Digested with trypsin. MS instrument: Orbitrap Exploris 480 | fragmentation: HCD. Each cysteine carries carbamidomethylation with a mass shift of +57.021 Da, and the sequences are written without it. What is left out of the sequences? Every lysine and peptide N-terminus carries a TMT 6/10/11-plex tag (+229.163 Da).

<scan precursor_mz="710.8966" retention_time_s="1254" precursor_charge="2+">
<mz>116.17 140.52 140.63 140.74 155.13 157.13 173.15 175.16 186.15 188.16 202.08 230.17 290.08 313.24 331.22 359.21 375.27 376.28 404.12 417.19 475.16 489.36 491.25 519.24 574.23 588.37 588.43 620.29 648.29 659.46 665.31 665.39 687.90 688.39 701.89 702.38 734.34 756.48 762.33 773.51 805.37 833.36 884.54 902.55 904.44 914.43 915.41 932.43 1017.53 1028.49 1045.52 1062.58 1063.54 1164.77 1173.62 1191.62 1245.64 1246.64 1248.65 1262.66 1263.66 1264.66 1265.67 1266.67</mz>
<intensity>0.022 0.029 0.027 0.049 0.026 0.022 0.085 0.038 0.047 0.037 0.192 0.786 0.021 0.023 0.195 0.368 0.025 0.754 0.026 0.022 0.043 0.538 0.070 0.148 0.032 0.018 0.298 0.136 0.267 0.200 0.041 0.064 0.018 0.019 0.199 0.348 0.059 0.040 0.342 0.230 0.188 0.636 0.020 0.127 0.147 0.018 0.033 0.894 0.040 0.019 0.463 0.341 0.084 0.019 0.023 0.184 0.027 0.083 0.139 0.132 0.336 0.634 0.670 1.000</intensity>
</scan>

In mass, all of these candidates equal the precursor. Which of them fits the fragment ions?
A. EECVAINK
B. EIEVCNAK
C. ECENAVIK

Select C (ECENAVIK).

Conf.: confident, 99%
Fragment annotation:
  932.43 b(6)
  230.17 intact tag
  376.28 y(1)
  833.36 b(5)
  489.36 y(2)
  1045.52 b(7)
  359.21 b(1)
  702.38 parent-NH3^2
  762.33 b(4)
  1062.58 y(7)
  588.43 y(3)
  648.29 b(3)
  773.51 y(5)
  659.46 y(4)
  701.89 parent-H2O^2
  331.22 a(1)
  805.37 a(5)
  519.24 b(2)
  904.44 a(6)
  620.29 a(3)
  902.55 y(6)
  491.25 a(2)
  734.34 a(4)
  475.16 int CENA
  756.48 y(5)-NH3
  1017.53 a(7)
  915.41 b(6)-NH3
  404.12 int CEN
  290.08 int CE
  884.54 y(6)-H2O
  1028.49 b(7)-NH3
  914.43 b(6)-H2O